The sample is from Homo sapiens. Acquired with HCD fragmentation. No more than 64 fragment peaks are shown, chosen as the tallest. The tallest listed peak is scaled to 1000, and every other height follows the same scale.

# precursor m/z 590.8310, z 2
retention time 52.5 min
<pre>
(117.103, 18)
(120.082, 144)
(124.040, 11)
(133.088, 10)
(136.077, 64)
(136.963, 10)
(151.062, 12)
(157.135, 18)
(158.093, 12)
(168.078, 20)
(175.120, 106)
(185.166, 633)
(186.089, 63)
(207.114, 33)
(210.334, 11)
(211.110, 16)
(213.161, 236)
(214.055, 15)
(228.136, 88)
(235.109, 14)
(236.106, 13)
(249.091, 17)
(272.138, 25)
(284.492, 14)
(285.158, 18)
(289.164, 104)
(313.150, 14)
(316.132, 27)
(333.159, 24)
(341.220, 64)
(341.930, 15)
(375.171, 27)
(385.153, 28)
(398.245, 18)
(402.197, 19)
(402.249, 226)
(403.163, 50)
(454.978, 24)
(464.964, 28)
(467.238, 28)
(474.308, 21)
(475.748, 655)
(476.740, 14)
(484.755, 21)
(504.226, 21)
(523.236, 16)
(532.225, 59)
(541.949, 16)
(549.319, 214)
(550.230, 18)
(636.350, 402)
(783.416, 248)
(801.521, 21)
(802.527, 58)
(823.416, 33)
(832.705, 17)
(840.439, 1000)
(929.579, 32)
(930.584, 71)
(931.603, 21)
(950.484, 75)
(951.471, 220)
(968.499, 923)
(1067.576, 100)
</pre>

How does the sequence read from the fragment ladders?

With a charge of 2+, the precursor at m/z 590.8310 amounts to 1179.647 Da as a neutral molecule.

y series, C-terminal end first, starting from the mass of water plus a proton (19.018):
y1 175.120: +156.102 = R
y2 289.164: +114.044 = N
y3 402.249: +113.085 = L/I
y4 549.319: +147.070 = F
y5 636.350: +87.031 = S
y6 783.416: +147.066 = F
y7 840.439: +57.023 = G
y8 968.499: +128.060 = Q
y9 1067.576: +99.077 = V
From the last y ion to the intact peptide (MH+): 113.08 = L/I

From the N-terminus, the b series, with one proton (1.007) as its origin:
b2 213.161: +212.154 = a mass that would fit L/I + V
b3 341.220: +128.059 = Q
b4 398.245: +57.025 = G

IVQGFSFLNR is the matched peptide, and its calculated mass is 1179.640 Da. The masses do not tell L from I, so that choice is not read from the ladders.

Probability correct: 0.99
Peak identities:
120.082  immonium F
158.093  y1-NH3
175.120  y1
185.166  a2
186.089  QG internal
207.114  FS-CO internal
213.161  b2
228.136  VQ internal
235.109  FS internal
272.138  y2-NH3
285.158  VQG internal
289.164  y2
333.159  QGF internal
341.220  b3
398.245  b4
402.249  y3
475.748  y8-H2O++
484.755  y8++
549.319  y4
636.350  y5
783.416  y6
823.416  y7-NH3
840.439  y7
950.484  y8-H2O
951.471  y8-NH3
968.499  y8
1067.576  y9